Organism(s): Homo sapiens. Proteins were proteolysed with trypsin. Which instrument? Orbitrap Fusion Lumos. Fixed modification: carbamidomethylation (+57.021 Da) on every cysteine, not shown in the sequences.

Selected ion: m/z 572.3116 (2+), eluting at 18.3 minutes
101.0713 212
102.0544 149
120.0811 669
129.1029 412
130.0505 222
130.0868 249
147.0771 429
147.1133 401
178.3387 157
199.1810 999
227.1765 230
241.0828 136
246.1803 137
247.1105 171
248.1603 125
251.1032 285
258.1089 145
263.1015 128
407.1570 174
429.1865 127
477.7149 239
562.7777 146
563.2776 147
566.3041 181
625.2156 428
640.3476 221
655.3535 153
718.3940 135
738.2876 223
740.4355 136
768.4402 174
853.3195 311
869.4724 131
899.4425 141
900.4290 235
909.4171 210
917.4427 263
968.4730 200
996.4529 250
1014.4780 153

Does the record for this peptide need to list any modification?
None to report.

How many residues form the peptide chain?
9 residues.

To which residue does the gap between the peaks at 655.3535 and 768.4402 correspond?
A gap of 113.0867 fits leucine or isoleucine (L/I), residue mass 113.0841.

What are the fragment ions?
147.0771: y1+; 917.4427: y7+; 227.1765: b2+; 655.3535: b5+; 768.4402: b6+; 869.4724: b7+; 130.0505: y1-NH3+; 258.1089: y2-NH3+; 899.4425: y7-H2O+; 900.4290: y7-NH3+; 199.1810: a2+; 429.1865: internal QYH; 101.0713: imm(Q)

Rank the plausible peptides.
1) LIQYHLTQQ | 98%

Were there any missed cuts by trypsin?
Zero.

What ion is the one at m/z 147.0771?
The ion y1+ gives the peak at m/z 147.0771; it corresponds to the last residue (Q), charge 1+.

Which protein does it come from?
A-kinase anchor protein 4 (AKAP4, Q5JQC9), residues 551 to 559.